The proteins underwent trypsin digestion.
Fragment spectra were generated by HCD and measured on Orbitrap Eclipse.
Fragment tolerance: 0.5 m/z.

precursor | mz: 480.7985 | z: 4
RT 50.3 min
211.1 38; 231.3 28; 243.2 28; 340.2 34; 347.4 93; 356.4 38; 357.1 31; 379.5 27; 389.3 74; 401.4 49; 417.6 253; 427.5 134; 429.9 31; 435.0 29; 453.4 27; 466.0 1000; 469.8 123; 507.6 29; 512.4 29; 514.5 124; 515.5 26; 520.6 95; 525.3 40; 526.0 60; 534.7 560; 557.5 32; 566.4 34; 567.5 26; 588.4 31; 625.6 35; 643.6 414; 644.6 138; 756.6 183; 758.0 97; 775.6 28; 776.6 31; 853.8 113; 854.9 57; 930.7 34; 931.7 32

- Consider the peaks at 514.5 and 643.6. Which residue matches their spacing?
  The gap equals 129.1 and corresponds to glutamate (E), which has a residue mass of 129.0.

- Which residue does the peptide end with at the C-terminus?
  It is arginine (R).

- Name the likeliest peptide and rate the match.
  [TMTpro]-RLLAGDHPIELLLR
Estimated probability: 0.99

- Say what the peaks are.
  - 401.4: y3 +LLR
- 514.5: y4 +L
- 643.6: y5 +E
- 756.6: y6 +I
- 853.8: y7 +P
- 427.5: y7^2+
- 231.3: b1^2+ +[TMTpro]-R
- 930.7: b6
- 466.0: b6^2+
- 534.7: b7^2+ +H
- 469.8: b10^3+ +PIE
- 625.6: y5-18
- 557.5: b2-17
- 515.5: y4 M+1
- 644.6: y5 M+1
- 854.9: y7 M+1

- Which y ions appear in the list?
  y3, y4, y5, y6 and y7.